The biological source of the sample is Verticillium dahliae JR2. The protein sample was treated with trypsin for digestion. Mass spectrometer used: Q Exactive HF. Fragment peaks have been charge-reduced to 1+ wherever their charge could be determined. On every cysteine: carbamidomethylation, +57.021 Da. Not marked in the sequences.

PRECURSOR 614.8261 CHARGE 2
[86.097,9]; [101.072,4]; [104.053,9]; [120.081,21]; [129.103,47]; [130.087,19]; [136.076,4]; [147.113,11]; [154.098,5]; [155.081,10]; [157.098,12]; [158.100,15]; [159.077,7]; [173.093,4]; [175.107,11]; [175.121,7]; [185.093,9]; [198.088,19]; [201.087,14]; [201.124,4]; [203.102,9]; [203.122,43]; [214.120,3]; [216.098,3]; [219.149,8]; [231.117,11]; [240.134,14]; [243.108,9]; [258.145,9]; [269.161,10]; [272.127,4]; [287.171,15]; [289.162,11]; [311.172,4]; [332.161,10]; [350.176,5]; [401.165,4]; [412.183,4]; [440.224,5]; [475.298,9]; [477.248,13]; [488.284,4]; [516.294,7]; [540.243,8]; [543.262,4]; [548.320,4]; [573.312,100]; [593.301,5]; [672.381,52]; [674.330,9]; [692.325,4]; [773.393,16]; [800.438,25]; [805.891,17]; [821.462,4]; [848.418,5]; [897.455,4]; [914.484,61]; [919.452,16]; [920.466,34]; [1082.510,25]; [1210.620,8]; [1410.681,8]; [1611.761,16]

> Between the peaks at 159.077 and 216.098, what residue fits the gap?
Here the gap is 57.021, a match for glycine (G) with its residue mass of 57.021.

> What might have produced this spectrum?
#1 GTGVNQVGGGIGGR (almost certain, 99%)

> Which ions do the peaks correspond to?
573.312	y7
914.484	y10
672.381	y8
800.438	y9
198.088	b3-H2O
240.134	int(TGV-H2O)
289.162	y3
258.145	int(TGV)
86.097	immonium L/I
540.243	b6-NH3
159.077	b2
516.294	y6
175.121	y1
101.072	immonium Q
897.455	y10-NH3
412.183	b5-NH3
214.120	int(VGG)
216.098	b3